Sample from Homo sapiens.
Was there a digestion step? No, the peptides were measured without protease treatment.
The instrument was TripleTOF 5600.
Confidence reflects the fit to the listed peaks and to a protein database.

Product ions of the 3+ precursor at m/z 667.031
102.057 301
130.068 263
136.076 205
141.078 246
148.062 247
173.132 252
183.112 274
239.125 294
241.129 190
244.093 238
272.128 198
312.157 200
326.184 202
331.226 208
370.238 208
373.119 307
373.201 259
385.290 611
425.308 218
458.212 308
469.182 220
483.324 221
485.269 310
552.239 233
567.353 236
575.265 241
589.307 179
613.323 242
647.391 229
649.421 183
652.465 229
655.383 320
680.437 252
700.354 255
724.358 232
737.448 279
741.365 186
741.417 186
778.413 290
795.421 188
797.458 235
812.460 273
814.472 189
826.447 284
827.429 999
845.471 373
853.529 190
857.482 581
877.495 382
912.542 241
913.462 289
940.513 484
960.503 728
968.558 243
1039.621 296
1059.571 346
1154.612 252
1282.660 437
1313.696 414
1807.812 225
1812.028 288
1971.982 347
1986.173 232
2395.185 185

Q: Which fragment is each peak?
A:
m/z 827.429: b8+
m/z 960.503: y8+
m/z 857.482: y15++
m/z 940.513: b9+
m/z 1282.660: b12+
m/z 845.471: y7+
m/z 1059.571: y9+
m/z 485.269: int. DLKQ
m/z 458.212: y4-H2O+
m/z 102.057: Imm-E
m/z 826.447: b15++
m/z 1154.612: b11+
m/z 148.062: y1+
m/z 483.324: int. LKQL
m/z 272.128: int. VGD
m/z 589.307: y5+

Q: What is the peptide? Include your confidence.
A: GEVGDLKQLVDQKIQSLE - 0.99

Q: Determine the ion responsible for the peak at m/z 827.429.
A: At m/z 827.429 the ion is b8+, which denotes the first 8 residues (GEVGDLKQ), charge 1+.